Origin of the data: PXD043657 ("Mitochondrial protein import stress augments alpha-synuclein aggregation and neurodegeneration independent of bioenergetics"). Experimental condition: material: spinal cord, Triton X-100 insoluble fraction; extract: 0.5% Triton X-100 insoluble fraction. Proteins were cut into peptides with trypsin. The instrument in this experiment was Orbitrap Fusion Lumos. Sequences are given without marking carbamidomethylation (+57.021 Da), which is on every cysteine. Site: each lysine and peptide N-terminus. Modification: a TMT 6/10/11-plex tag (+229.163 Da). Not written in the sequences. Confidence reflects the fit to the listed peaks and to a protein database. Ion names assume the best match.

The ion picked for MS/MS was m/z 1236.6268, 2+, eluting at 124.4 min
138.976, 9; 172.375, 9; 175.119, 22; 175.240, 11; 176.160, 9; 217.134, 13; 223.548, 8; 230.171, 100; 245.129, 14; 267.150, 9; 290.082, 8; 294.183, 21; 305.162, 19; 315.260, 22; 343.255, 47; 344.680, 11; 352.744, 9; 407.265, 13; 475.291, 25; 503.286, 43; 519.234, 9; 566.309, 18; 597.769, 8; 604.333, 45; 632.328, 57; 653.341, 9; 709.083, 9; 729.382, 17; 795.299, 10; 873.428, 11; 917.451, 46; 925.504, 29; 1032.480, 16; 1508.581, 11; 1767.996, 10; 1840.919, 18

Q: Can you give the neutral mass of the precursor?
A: With 1.00728 as the proton mass, (m/z − 1.00728) × 2 = 2471.239 Da.

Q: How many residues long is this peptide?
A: Residue count: 19.

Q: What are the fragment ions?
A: y1 +R 175.12 | y4 +PFF 566.31 | y5 +S 653.34 | y7 +TY 917.45 | y8 +D 1032.48 | y16 1840.92 | b1 +L 343.26 | b2 +C 503.29 | b3 +E 632.33 | b4 +P 729.38 | b6 +PV 925.50 | y2-NH3 305.16 | a1 315.26 | a2 475.29 | a3 604.33 | int(PF-CO) 217.13 | int(PF) 245.13 | int(CE) 290.08 | int(PPV) 294.18 | int(PPVL) 407.27 | tag ion 230.17

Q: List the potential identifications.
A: LCEPPVLSSVEDTYSPFFR (firm, 99%)

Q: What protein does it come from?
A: Zinc finger CCCH domain-containing protein 14 (Zc3h14, Q8BJ05), residues 260 to 278.

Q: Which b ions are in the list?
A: b1, b2, b3, b4 and b6.

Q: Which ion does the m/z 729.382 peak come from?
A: The ion observed at m/z 729.382 is b4. It represents the first 4 residues (LCEP), charge 1+.

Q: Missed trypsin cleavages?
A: None present.